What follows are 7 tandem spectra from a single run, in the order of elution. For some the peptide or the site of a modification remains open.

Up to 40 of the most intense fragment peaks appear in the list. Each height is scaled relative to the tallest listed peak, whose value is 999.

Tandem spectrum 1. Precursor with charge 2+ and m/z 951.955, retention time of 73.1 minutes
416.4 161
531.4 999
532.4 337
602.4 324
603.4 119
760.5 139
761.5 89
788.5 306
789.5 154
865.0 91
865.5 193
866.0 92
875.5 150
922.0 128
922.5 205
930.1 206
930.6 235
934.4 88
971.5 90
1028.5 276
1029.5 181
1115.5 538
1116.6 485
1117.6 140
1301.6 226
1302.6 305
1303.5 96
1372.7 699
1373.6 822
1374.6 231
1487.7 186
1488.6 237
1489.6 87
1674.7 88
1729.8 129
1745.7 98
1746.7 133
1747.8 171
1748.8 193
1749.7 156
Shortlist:
* [TMT6plex]-WDAWSGSNAYHIE[Dehydrated]R 0.80
* [TMT6plex]-WDAWSGS[Dehydrated]NAYHIER 0.05
* something else 0.15
Fragment annotation for the first candidate: 971.5 y(8), 1028.5 y(9) +G, 1115.5 y(10) +S, 1301.6 y(11) +W, 1372.7 y(12) +A, 1487.7 y(13) +D, 416.4 b(1) +[TMT6plex]-W, 531.4 b(2) +D, 602.4 b(3) +A, 788.5 b(4) +W, 875.5 b(5) +S, 865.0 b(13)^2, 760.5 a(4), 532.4 b(2) isotope, 603.4 b(3) isotope, 789.5 b(4) isotope, 1029.5 y(9) isotope

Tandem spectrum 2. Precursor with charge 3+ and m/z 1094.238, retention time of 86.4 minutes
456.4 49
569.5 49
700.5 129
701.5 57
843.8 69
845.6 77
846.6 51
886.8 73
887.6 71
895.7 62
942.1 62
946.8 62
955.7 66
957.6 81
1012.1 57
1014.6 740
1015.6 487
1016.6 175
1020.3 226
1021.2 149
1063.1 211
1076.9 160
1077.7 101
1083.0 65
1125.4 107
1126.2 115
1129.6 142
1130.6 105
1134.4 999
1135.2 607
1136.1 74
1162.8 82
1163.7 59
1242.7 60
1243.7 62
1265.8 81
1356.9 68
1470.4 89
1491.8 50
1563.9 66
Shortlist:
* [TMT6plex]-IIIFEQENFQGHSHELN[Deamidated]GPC[Carbamidomethyl]PNLK[TMT6plex] 0.90
Fragment annotation: 700.5 y(4), 957.6 y(6) +PC[Carbamidomethyl], 1014.6 y(7) +G, 1129.6 y(8) +N[Deamidated], 1242.7 y(9) +L, 895.7 y(14)^2, 1356.9 y(21)^2, 456.4 b(2) +[TMT6plex]-II, 569.5 b(3) +I, 845.6 b(5) +FE, 843.8 b(12)^2, 1020.3 b(15)^2 +SHE, 1076.9 b(16)^2 +L, 1134.4 b(17)^2 +N[Deamidated], 1162.8 b(18)^2 +G, 1125.4 b(17)-H2O^2 or b(17)-NH3^2, 701.5 y(4) isotope, 846.6 b(5) isotope, 1015.6 y(7) isotope, 1130.6 y(8) isotope

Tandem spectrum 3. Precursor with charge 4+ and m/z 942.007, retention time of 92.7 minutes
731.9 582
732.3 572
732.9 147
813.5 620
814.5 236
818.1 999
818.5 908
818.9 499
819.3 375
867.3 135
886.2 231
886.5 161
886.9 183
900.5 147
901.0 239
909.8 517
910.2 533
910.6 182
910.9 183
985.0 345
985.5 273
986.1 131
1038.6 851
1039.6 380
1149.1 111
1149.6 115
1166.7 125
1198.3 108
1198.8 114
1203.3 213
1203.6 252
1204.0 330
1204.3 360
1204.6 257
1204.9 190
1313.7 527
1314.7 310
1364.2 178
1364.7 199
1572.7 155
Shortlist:
* [TMT6plex]-GLQYLLE[Dehydrated]K[TMT6plex]GDYK[TMT6plex]DSGDFGAPQPQVQSVR 0.15
* [TMT6plex]-GLQYLLEK[TMT6plex]GD[Dehydrated]YK[TMT6plex]DSGDFGAPQPQVQSVR 0.15
* something else 0.70
Fragment annotation for the first candidate: 813.5 y(7), 1038.6 y(9) +PQ, 1166.7 y(11) +GA, 1313.7 y(12) +F, 1572.7 y(15) +SGD, 818.5 b(16)^3, 867.3 b(17)^3 +F, 886.2 b(18)^3 +G, 1364.7 b(19)^2 +A, 910.2 b(19)^3, 985.0 b(21)^3 +PQ, 1149.6 y(11)-NH3, 900.5 b(6)-NH3, 814.5 y(7) isotope, 1039.6 y(9) isotope, 1314.7 y(12) isotope

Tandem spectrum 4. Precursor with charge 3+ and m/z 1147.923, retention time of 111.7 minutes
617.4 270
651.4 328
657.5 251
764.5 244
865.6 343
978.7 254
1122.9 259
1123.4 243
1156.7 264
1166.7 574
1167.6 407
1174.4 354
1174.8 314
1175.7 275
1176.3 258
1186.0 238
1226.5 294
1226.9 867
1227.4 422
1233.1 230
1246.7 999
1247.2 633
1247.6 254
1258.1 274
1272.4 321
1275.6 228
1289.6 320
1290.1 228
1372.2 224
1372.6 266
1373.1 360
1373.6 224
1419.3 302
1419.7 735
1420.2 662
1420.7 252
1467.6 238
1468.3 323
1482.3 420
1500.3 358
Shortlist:
* [TMT6plex]-YRLPSNVDQSALSC[Carbamidomethyl]SLSAD[Dehydrated]GMLTFSGPK[TMT6plex] 0.10
* [TMT6plex]-YRLPSNVDQSALSC[Carbamidomethyl]S[Dehydrated]LSADGMLTFSGPK[TMT6plex] 0.05
* [TMT6plex]-YRLPSNVDQSALSC[Carbamidomethyl]SLS[Dehydrated]ADGMLTFSGPK[TMT6plex] 0.05
* [TMT6plex]-YRLPSNVDQSALS[Dehydrated]C[Carbamidomethyl]SLSADGMLTFSGPK[TMT6plex] 0.05
* something else 0.75
Fragment annotation for the first candidate: 617.4 y(4), 764.5 y(5) +F, 865.6 y(6) +T, 978.7 y(7) +L, 1166.7 y(9) +GM, 1174.8 b(8), 1246.7 y(10)-NH3, 1156.7 b(8)-H2O, 1167.6 y(9) isotope, 1175.7 b(8) isotope

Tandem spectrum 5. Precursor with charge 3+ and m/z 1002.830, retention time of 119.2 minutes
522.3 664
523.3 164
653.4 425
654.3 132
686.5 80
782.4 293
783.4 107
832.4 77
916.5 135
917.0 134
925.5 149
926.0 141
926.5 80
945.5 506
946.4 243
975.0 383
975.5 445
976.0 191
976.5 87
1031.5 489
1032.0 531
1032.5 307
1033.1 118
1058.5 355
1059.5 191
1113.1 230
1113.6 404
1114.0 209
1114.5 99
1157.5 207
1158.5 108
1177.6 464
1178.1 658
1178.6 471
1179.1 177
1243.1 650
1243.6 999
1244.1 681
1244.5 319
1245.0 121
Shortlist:
* FHLTEVHSLNVLEGSWVLYEMPSYR 0.90
Fragment annotation: 522.3 y(4), 653.4 y(5) +M, 782.4 y(6) +E, 945.5 y(7) +Y, 1058.5 y(8) +L, 1157.5 y(9) +V, 1178.6 b(10), 832.4 b(15)^2, 925.5 b(16)^2 +W, 975.0 b(17)^2 +V, 1032.0 b(18)^2 +L, 1113.6 b(19)^2 +Y, 1178.1 b(20)^2 +E, 1243.6 b(21)^2 +M, 916.5 b(16)-H2O^2, 523.3 y(4) isotope, 654.3 y(5) isotope, 783.4 y(6) isotope, 946.4 y(7) isotope, 1059.5 y(8) isotope, 1158.5 y(9) isotope

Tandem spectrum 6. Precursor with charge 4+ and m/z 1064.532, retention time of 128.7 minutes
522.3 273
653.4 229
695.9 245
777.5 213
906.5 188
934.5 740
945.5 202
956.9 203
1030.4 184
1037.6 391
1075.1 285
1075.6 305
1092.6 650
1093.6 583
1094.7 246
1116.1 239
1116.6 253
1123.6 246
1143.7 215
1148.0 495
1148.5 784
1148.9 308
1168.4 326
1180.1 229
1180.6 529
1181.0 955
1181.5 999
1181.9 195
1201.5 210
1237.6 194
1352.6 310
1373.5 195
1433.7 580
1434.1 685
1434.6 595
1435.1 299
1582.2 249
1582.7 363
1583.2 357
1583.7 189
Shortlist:
* [TMT6plex]-VTLFEGEN[Deamidated]FQGC[Carbamidomethyl]K[TMT6plex]FELNDDYPSLPSMGWASK[TMT6plex] 0.40
* [TMT6plex]-VTLFEGENFQ[Deamidated]GC[Carbamidomethyl]K[TMT6plex]FELNDDYPSLPSMGWASK[TMT6plex] 0.35
* something else 0.25
Fragment annotation for the first candidate: 777.5 y(5), 1092.6 y(8) +PSM, 1143.7 y(18)^2, 1123.6 b(15)^2, 1180.6 b(16)^2 +L, 1237.6 b(17)^2 +N, 1352.6 b(19)^2 +DD, 1434.1 b(20)^2 +Y, 1582.7 b(23)^2 +PSL

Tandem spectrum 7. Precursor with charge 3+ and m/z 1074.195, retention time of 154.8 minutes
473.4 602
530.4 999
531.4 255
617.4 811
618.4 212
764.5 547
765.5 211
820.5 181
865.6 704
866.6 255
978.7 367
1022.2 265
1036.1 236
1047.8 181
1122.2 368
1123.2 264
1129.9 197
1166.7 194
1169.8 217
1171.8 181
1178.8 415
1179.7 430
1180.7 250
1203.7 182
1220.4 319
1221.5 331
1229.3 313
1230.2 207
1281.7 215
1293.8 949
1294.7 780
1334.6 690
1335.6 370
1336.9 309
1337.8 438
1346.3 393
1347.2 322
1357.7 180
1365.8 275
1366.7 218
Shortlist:
* [TMT6plex]-LPS[Phospho]NVDQSALSC[Carbamidomethyl]SLSADGMLTFSGPK[TMT6plex] 0.65
* [TMT6plex]-LPSNVDQS[Phospho]ALSC[Carbamidomethyl]SLSADGMLTFSGPK[TMT6plex] 0.10
* something else 0.25
Fragment annotation for the first candidate: 473.4 y(2) +PK[TMT6plex], 530.4 y(3) +G, 617.4 y(4) +S, 764.5 y(5) +F, 865.6 y(6) +T, 978.7 y(7) +L, 1166.7 y(9) +GM, 1281.7 y(10) +D, 1036.1 y(18)^2, 1221.5 b(9), 1334.6 b(10) +L, 1122.2 b(19)^2, 1178.8 b(20)^2 +L, 1229.3 b(21)^2 +T, 1346.3 b(23)^2 +FS, 1203.7 b(9)-H2O, 1129.9 b(20)-H3PO4^2, 1169.8 b(20)-H2O^2, 1220.4 b(21)-H2O^2, 1293.8 b(22)-H2O^2, 1365.8 b(24)-H2O^2, 820.5 b(5) or y(14)^2, 531.4 y(3) isotope, 618.4 y(4) isotope, 765.5 y(5) isotope, 866.6 y(6) isotope, 1335.6 b(10) isotope

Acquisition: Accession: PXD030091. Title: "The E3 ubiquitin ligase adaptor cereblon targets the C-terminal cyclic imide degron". Organisms in this study: Homo sapiens and Bos taurus. Sample details: material: eye lens; extract: tryptic peptides, high-pH reversed-phase fraction; fraction: 4. Cleavage enzyme: trypsin. MS instrument: Orbitrap Fusion Lumos | fragmentation: CID. MS2 resolution: low (0.5 m/z tolerance).